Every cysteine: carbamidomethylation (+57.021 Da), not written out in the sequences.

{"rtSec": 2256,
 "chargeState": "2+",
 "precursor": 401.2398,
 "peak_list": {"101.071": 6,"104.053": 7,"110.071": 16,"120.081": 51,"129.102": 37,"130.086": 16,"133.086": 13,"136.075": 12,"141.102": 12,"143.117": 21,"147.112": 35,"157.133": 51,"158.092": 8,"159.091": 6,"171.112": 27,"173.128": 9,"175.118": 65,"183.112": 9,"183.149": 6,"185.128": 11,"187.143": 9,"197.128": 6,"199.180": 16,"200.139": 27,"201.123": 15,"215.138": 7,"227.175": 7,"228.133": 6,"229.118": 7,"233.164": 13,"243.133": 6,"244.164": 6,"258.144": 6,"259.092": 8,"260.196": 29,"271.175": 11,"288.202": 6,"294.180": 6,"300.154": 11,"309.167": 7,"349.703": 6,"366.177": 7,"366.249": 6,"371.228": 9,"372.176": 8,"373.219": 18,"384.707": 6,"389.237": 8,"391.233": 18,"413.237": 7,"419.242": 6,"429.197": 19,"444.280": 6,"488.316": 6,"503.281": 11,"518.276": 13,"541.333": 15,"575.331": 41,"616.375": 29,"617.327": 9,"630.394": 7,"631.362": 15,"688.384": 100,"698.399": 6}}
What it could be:
- IGLEELK, 0.45
- IGIEELK, 0.45
- VAELEIK, 0.10
Fragment matches, assuming the first:
- y6, 688.38
- y1-H2O, 129.10
- y1, 147.11
- y2, 260.20
- b2, 171.11
- a2, 143.12
- internal GLEE, 429.20
- y1-NH3, 130.09
- y5, 631.36
- y4, 518.28
- internal GLE, 300.15
- y3-H2O, 371.23
- internal LEE, 372.18
- y3, 389.24
- b4, 413.24

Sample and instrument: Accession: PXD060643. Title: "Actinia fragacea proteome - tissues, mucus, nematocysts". The material is from Actinia fragacea. The sample: material: nematocysts; extract: SDT buffer protein extract, trypsin digest. Proteins were digested with trypsin. MS/MS acquired on Q Exactive HF.